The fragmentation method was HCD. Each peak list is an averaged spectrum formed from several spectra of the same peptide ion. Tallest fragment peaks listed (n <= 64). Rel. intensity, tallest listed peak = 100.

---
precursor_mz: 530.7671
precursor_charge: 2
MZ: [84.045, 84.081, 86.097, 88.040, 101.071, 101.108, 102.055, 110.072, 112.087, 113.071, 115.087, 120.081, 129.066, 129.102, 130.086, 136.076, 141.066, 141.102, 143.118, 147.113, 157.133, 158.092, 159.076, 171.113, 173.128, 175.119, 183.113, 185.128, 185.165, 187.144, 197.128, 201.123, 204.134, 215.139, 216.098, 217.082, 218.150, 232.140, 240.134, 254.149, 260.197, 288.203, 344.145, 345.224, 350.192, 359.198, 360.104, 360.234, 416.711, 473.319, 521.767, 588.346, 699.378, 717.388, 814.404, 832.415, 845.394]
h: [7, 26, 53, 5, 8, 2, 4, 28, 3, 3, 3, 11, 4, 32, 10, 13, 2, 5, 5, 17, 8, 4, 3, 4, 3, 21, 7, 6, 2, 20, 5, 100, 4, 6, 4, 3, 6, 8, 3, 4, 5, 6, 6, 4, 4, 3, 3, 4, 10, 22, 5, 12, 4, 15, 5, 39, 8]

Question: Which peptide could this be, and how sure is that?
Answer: DLDEDIRGK
How sure: confident

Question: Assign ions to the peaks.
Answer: E-H2O immonium at 84.045; K-NH3 immonium at 84.081; L/I immonium at 86.097; a1 at 88.040; K immonium at 101.108; E immonium at 102.055; R-NH3 immonium at 112.087; y1-H2O at 129.102; y1-NH3 at 130.086; y1 at 147.113; a2 at 201.123; y2 at 204.134; b3 at 344.145; y6-H2O(2+) at 350.192; y6(2+) at 359.198; int. DED at 360.104; y3 at 360.234; y7(2+) at 416.711; y4 at 473.319; parent-H2O(2+) at 521.767; y5 at 588.346; y6-H2O at 699.378; y6 at 717.388; y7-H2O at 814.404; y7 at 832.415

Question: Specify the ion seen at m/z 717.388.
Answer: You are looking at y6 at m/z 717.388, which corresponds to the last 6 residues (EDIRGK), charge 1+.

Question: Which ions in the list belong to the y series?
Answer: y1, y2, y3, y4, y5, y6 and y7.

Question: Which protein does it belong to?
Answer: Hypoxanthine phosphoribosyltransferase (hpt, P0A9M2), residues 85 to 93.

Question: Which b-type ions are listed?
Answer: b3.